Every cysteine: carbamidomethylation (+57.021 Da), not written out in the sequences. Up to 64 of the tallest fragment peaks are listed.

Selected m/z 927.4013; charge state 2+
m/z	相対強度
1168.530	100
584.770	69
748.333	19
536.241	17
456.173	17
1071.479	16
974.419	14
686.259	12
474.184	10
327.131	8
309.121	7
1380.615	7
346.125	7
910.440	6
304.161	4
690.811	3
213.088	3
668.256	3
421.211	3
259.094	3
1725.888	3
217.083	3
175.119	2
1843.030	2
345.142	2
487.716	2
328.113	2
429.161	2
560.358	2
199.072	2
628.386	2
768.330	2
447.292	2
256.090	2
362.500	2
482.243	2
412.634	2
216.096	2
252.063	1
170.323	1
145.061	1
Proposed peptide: AGSEEPDPPPEPMSEER [firm, 99%]
Modifications: none
Chemical formula: C76H116N20O32S
Precursor error: +5.1 ppm
Matched intensity: 90%
Cleavages seen: 9 of 16
Observed mass: 1852.788 Da
Assigned peaks:
1168.530 y10
584.770 y10++
748.333 y6
536.241 y9++
456.173 b5-H2O
1071.479 y9
974.419 y8
686.259 b7
474.184 b5
327.131 b4-H2O
1380.615 y12
346.125 internal SEE
304.161 y2
690.811 y12++
213.088 internal PD
668.256 b7-H2O
421.211 internal PPPE
259.094 internal EE
217.083 internal SE
175.119 y1
345.142 b4
487.716 y8++
328.113 internal SEE-H2O
199.072 internal SE-H2O
216.096 b3
145.061 internal GS

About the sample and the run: The origin of the sample is Homo sapiens. Method used for fragmentation: HCD.